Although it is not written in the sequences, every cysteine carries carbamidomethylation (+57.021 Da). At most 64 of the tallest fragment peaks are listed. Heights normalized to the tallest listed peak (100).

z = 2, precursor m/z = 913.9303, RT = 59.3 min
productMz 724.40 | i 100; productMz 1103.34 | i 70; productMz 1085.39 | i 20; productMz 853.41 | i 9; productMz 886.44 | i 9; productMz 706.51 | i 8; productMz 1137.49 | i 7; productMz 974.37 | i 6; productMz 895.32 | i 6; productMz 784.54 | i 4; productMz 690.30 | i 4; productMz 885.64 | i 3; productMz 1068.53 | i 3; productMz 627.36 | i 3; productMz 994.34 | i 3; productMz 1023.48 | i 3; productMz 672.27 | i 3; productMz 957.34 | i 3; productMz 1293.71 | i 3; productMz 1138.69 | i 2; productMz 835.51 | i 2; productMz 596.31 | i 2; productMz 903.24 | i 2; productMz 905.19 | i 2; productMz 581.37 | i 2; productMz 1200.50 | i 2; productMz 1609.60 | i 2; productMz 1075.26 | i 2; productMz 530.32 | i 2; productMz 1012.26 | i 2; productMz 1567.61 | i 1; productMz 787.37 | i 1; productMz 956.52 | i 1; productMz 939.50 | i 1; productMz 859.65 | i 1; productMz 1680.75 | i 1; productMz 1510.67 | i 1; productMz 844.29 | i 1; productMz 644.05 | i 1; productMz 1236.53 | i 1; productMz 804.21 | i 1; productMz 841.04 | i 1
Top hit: CVGGCGVNVAEPPPTNAK
Conf.: confident
Mods: only the fixed ones | Mass error: +0.5 ppm | Share of listed intensity explained: 87% | Protein match: Spider silk-constituting element SpiCE-NMa2A2 (SpiCE-NMa2A1, A0A8X7BKB1) | Residues: 45-62 | Order not fixed by the main ion series: C1-V2, G3-C5, G6-V7, P14-A17
Labelled peaks:
productMz 724.40 | i 100 | id y7; productMz 1103.34 | i 70 | id b11; productMz 1085.39 | i 20 | id b11-H2O; productMz 853.41 | i 9 | id y8; productMz 886.44 | i 9 | id b9-NH3; productMz 706.51 | i 8 | id y7-H2O; productMz 1137.49 | i 7 | id y11; productMz 974.37 | i 6 | id b10; productMz 895.32 | i 6 | id ?; productMz 784.54 | i 4 | id y16(2+); productMz 690.30 | i 4 | id b7; productMz 885.64 | i 3 | id ?; productMz 1068.53 | i 3 | id ?; productMz 627.36 | i 3 | id y6; productMz 994.34 | i 3 | id ?; productMz 1023.48 | i 3 | id y10; productMz 672.27 | i 3 | id b7-H2O; productMz 957.34 | i 3 | id b10-NH3; productMz 1293.71 | i 3 | id y13; productMz 1138.69 | i 2 | id y11+i; productMz 835.51 | i 2 | id y8-H2O; productMz 596.31 | i 2 | id ?; productMz 903.24 | i 2 | id b9; productMz 905.19 | i 2 | id ?; productMz 581.37 | i 2 | id ?; productMz 1200.50 | i 2 | id b12; productMz 1609.60 | i 2 | id ?; productMz 1075.26 | i 2 | id ?; productMz 530.32 | i 2 | id y5; productMz 1012.26 | i 2 | id ?; productMz 1567.61 | i 1 | id ?; productMz 787.37 | i 1 | id ?; productMz 956.52 | i 1 | id ?; productMz 939.50 | i 1 | id ?; productMz 859.65 | i 1 | id ?; productMz 1680.75 | i 1 | id b17; productMz 1510.67 | i 1 | id ?; productMz 844.29 | i 1 | id ?; productMz 644.05 | i 1 | id ?; productMz 1236.53 | i 1 | id ?; productMz 804.21 | i 1 | id ?; productMz 841.04 | i 1 | id ?

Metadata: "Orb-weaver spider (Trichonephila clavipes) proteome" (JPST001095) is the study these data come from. Taxon: Trichonephila clavipes. Experimental condition: material: dragline silk. Protease for the digest: trypsin. Acquired on LTQ Orbitrap. MS2 resolution: low (0.5 m/z tolerance).